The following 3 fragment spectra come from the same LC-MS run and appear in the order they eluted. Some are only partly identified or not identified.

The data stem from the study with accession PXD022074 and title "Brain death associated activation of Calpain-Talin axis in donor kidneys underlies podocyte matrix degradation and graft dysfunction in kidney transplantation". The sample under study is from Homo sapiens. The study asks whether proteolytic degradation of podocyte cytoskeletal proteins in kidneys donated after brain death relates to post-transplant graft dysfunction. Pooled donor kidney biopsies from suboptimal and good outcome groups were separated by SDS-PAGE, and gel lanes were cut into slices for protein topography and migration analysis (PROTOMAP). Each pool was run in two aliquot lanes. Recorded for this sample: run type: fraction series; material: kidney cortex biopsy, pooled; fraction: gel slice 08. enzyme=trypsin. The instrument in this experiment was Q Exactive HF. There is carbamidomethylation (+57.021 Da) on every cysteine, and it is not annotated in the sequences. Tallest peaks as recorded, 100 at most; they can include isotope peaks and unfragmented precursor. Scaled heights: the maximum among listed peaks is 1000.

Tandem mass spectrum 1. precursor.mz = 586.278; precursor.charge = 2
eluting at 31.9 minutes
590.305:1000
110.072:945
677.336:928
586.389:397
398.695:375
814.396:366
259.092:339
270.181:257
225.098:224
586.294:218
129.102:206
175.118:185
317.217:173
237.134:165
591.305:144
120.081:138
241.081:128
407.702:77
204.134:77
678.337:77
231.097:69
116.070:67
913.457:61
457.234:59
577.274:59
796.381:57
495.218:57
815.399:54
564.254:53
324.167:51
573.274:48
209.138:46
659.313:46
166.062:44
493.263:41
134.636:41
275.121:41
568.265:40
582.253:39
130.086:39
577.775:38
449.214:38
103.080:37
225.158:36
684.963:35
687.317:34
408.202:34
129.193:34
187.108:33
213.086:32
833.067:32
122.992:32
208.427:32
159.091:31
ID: (ac)-TDVHSPGNFR - probable, 85%; alternatively none of these - unlikely, 15%
Calculated mass: 1170.5418 Da
Intensity explained: 74%
Organism: Homo sapiens
Interpreted peaks: 590.305 is y5, 110.072 is imm H, 677.336 is y6, 398.695 is y7-H2O²⁺, 814.396 is y7, 259.092 is b2, 225.098 is internal HS, 175.118 is y1, 237.134 is internal VH, 591.305 is y5 isotope, 120.081 is imm F, 241.081 is b2-H2O, 407.702 is y7²⁺, 678.337 is y6 isotope, 231.097 is a2, 116.070 is a1, 913.457 is y8, 457.234 is y8²⁺, 577.274 is prec-H2O²⁺, 796.381 is y7-H2O, 495.218 is b4, 815.399 is y7 isotope, 324.167 is internal VHS, 573.274 is y5-NH3, 209.138 is internal VH-CO, 582.253 is b5, 577.775 is prec-H2O²⁺ isotope, 408.202 is y7²⁺ isotope

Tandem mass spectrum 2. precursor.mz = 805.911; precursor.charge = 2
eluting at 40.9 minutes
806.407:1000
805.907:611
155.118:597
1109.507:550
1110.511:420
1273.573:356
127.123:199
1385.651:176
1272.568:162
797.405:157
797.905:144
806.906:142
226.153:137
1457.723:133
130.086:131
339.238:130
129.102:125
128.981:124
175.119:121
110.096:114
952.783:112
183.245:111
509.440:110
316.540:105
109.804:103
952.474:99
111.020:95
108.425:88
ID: (+26)-KALYGTTSETATWR - possible, 40%; alternatively none of these - possible, 60%
Interpreted peaks: 806.407 is prec²⁺ isotope, 805.907 is prec²⁺, 155.118 is b1, 1109.507 is y10, 1110.511 is y10 isotope, 127.123 is a1, 1385.651 is y12, 1272.568 is y11, 797.405 is prec-NH3²⁺, 797.905 is prec-NH3²⁺ isotope, 806.906 is prec²⁺ 2nd isotope, 226.153 is b2, 339.238 is b3, 175.119 is y1

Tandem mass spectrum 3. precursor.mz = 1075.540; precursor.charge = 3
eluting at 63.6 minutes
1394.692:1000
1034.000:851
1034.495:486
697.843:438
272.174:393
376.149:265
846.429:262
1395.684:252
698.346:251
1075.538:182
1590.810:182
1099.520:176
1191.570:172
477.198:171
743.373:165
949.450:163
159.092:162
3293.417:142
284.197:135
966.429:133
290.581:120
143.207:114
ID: WLDTQVVLAMPYDTPVPGYKNNTVNTMR selected as M+1 - probable, 90%
Calculated mass: 3222.5842 Da
Intensity explained: 89%
Organism: Homo sapiens
Interpreted peaks: 1394.692 is y12, 1034.000 is y18²⁺, 1034.495 is y18²⁺ isotope, 697.843 is y12²⁺, 272.174 is a2, 376.149 is internal PYD, 846.429 is y15²⁺, 1395.684 is y12 isotope, 698.346 is y12²⁺ isotope, 1590.810 is y14, 1099.520 is y19²⁺, 1191.570 is y21²⁺, 477.198 is internal PYDT, 743.373 is b6, 949.450 is y8, 159.092 is imm W, 284.197 is internal VLA